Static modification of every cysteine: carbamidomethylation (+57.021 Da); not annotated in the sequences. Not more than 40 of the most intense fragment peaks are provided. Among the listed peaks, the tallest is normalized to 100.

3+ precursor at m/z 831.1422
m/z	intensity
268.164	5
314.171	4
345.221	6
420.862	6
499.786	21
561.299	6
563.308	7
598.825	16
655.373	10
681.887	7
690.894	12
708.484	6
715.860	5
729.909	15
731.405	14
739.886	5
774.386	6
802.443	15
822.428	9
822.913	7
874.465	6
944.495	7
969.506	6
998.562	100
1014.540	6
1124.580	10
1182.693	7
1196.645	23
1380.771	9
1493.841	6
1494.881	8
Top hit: KVPTAELTLDGALAIPVAGLTDGIR 90%
Modified residues: none | Molecular formula: C111H191N29O35 | Error: -0.4 ppm | Share of listed intensity explained: 73% | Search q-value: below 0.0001 | Source protein: Acyl-CoA dehydrogenase (MXAN_3978, Q1D5B5) | Residues whose order the peaks leave open: K1-G11, P16-V17, G19-L20, T21-D22, G23-R25
Matched peaks:
  268.164 int(PVA)
  314.171 int(AEL)
  345.221 y3
  499.786 y10++
  561.299 y5
  563.308 b11++
  598.825 b12++
  655.373 b13++
  681.887 b14-H2O++
  690.894 b14++
  731.405 y7
  802.443 y8
  998.562 y10
  1182.693 y12
  1196.645 b12
  1380.771 b14
  1493.841 b15

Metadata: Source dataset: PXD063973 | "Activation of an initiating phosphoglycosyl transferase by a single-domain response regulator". Taxon: Myxococcus xanthus DK 1622. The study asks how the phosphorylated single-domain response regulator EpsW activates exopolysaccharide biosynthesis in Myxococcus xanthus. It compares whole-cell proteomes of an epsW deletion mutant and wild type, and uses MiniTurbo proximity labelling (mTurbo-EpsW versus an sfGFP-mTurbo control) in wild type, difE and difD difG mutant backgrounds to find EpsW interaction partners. enzyme=trypsin. Acquisition: HCD on Orbitrap Exploris 480.